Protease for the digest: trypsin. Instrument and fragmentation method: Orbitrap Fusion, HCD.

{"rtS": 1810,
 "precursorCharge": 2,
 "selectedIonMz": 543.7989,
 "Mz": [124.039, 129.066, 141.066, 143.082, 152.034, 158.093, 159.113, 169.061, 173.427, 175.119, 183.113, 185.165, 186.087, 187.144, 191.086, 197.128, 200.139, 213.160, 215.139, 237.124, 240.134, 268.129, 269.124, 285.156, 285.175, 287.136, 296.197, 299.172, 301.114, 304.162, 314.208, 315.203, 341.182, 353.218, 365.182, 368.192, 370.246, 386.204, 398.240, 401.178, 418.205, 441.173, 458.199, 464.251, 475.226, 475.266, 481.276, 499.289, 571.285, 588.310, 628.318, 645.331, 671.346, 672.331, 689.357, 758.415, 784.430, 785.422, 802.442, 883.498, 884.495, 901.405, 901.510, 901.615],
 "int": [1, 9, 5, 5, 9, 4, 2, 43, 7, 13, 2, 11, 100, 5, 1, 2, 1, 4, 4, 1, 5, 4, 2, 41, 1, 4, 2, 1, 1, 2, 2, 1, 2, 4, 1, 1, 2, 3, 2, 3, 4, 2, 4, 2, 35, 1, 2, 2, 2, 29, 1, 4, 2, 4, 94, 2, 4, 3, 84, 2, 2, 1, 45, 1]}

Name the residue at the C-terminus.
R (arginine).

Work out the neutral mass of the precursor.
By the relation M = (m/z − 1.00728) × 2, M is 1085.583 Da.

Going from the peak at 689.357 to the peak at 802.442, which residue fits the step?
The match is leucine or isoleucine (L/I): gap 113.085, residue mass 113.084.

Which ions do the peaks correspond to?
mz,ion
175.119,y1 +R
689.357,y6
802.442,y7 +I
901.510,y8 +V
129.066,b2 +AG
186.087,b3 +G
285.156,b4 +V
398.240,b5 +I
671.346,y6-18
672.331,y6-17
784.430,y7-18
785.422,y7-17
883.498,y8-18
158.093,a3
370.246,a5
185.165,VI-28 internal
213.160,VI internal
386.204,IGSQ internal

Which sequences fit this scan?
AGGVIGSQELR - strong

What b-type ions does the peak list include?
b2, b3, b4 and b5.

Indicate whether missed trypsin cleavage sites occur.
Missed cleavages: none.

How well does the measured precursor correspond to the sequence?
Referenced to the computed m/z of 543.7987, the error is +0.3 ppm.

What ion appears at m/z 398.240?
The annotation at m/z 398.240 is b5, which stands for the first 5 residues (AGGVI), charge 1+.